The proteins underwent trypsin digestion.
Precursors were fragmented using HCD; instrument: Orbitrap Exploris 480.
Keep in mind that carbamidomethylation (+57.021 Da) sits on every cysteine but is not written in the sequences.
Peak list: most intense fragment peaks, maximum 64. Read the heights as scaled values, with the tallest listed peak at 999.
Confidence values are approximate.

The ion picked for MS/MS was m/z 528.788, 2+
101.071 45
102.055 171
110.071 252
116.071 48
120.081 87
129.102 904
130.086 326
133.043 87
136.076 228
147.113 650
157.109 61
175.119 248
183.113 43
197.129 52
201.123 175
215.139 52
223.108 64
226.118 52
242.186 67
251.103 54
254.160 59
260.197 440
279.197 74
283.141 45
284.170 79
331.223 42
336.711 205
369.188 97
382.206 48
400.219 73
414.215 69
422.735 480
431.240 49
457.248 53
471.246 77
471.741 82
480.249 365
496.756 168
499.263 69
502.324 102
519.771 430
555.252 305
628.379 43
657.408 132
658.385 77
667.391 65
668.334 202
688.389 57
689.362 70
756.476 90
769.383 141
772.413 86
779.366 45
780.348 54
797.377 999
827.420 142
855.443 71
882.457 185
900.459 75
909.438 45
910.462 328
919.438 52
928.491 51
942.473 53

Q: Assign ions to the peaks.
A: y1+ +K (147.113), y2+ +L (260.197), y4+ +LE (502.324), y6+ +AD (688.389), y8+ +PD (900.459), b2+ +RP (254.160), b3+ +D (369.188), b5+ +AD (555.252), b6+ +L (668.334), b7+ +E (797.377), b8+ +L (910.462), y1-H2O+ (129.102), y1-NH3+ (130.086), y2-H2O+ (242.186), y8-H2O+ (882.457), b7-H2O+ (779.366), b7-NH3+ (780.348), a7+ (769.383), internal DLEL (471.246), immonium E (102.055)

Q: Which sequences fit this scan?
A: RPDADLELK
Est. probability: 99%

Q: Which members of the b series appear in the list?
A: b2, b3, b5, b6, b7 and b8.

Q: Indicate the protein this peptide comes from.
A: histidine kinase (phoR_6, A0A6N2VLL6, Bacteroides intestinalis), residues 419 to 427 (not unique: other genes encoding it, 3).

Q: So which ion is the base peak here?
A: Peak at m/z 797.377, assigned b7+: the first 7 residues (RPDADLE), charge 1+.